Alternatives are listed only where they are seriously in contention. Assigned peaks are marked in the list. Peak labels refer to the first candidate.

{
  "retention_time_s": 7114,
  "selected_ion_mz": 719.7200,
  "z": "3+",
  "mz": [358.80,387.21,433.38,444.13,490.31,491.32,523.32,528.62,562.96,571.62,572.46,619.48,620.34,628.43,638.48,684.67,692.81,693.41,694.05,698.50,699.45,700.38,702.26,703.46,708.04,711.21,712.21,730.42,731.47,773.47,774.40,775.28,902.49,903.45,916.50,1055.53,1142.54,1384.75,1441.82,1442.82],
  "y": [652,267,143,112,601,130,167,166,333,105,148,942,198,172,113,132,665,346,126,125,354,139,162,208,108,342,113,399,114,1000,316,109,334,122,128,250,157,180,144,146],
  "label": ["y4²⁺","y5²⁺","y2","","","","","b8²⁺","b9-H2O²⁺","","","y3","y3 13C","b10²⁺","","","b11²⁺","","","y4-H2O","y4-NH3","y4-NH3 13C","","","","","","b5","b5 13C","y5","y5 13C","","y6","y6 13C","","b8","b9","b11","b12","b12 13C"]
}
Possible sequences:
- [TMT6plex]-VDTNAPDLSLEGPE[Carbamidomethyl]GK[TMT6plex] | 70%
Observed mass: 2156.138 Da

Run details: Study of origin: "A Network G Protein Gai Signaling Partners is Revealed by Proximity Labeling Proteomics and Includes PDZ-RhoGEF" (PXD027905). This sample is of Homo sapiens origin. Digested with trypsin. For these measurements the instrument was Orbitrap Fusion and fragmentation was done by CID. Fragment tolerance: 0.5 m/z.